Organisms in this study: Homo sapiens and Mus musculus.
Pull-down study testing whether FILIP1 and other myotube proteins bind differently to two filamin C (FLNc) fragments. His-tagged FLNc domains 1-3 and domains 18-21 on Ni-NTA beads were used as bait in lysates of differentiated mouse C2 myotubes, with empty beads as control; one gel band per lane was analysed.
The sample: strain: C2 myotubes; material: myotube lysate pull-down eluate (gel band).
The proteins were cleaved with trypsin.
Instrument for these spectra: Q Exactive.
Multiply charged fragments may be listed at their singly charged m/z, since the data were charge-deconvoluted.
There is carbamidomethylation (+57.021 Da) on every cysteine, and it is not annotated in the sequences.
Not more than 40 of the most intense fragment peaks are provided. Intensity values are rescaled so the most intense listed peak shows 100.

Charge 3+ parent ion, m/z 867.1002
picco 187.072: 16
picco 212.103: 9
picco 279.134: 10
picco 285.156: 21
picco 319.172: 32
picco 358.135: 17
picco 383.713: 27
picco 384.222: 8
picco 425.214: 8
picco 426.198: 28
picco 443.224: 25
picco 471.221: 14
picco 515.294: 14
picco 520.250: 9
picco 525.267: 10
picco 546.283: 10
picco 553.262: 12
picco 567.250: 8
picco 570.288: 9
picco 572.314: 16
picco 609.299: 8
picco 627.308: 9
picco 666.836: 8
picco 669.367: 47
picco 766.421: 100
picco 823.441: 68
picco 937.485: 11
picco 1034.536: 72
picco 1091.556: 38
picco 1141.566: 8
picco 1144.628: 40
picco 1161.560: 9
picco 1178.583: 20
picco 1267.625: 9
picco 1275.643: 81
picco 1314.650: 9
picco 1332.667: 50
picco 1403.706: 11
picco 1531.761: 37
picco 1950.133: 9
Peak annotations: 319.172 (y3 +GSR), 515.294 (y5 +PV), 572.314 (y6 +G), 669.367 (y7 +P), 766.421 (y8 +P), 383.713 (y8 2+), 823.441 (y9 +G), 937.485 (y10 +N), 1034.536 (y11 +P), 1091.556 (y12 +G), 546.283 (y12 2+), 1178.583 (y13 +S), 1275.643 (y14 +P), 1332.667 (y15 +G), 666.836 (y15 2+), 1403.706 (y16 +A), 1531.761 (y18 +GA), 187.072 (b2 +GE), 358.135 (b4 +NG), 471.221 (b5 +I), 570.288 (b6 +V), 627.308 (b7 +G), 1267.625 (b15), 1161.560 (y13-NH3), 1314.650 (y15-H2O), 553.262 (b6-NH3), 609.299 (b7-H2O), 443.224 (a5), 212.103 (internal-PN), 285.156 (internal-NGI), 384.222 (internal-NGIV), 520.250 (internal-PNGPPG)
Assignment: GENGIVGPTGSVGAAGPSGPNGPPGPVGSR
How sure: 0.99
Modified residues: none
Molecular formula: C109H175N35O39
Calculated mass: 2598.2786 Da
Explained intensity: 87%
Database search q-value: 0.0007
Protein match: Collagen alpha-2(I) chain (Col1a2, Q01149)
Organism: Mus musculus